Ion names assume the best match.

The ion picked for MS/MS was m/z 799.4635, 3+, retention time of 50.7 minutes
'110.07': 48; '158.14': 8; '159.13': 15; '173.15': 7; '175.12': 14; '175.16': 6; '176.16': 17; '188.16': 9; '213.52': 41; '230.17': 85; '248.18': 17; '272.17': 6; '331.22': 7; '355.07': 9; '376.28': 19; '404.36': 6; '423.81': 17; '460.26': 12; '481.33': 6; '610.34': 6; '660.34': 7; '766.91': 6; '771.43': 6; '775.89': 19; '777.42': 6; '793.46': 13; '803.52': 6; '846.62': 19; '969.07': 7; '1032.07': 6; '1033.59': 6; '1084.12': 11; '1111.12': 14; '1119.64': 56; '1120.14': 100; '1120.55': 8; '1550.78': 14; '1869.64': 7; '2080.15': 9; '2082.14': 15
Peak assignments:
230.17 whole tag
331.22 b1
376.28 y1
423.81 y3^2
460.26 b2
481.33 y4^2
610.34 b7^2
660.34 b4
775.89 b10^2
793.46 precursor-18^3
803.52 y8^2
846.62 y3
969.07 y11^2
1033.59 y12^2
1550.78 b10
Shortlist: {"(+229.16)-TEAEMK(+229.16)ASEDLK(+229.16)K(+229.16)": "very high"}
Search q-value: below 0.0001
Protein: Myoglobin (MB, P68082)
Location: 52-64
Taxon: Equus caballus
Residues whose order the peaks leave open: A3-E4, K6-A7, S8-E9, L11-K12

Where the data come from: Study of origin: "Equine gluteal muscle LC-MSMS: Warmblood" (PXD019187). Sample origin: Equus caballus. Conditions of this sample: strain: Warmblood; material: gluteus medius muscle; mixed groups: myofibrillar myopathy and control horses in one TMT10 set; extract: RIPA buffer protein extract, tryptic peptides. The protein sample was treated with trypsin for digestion. Data were collected on Q Exactive HF.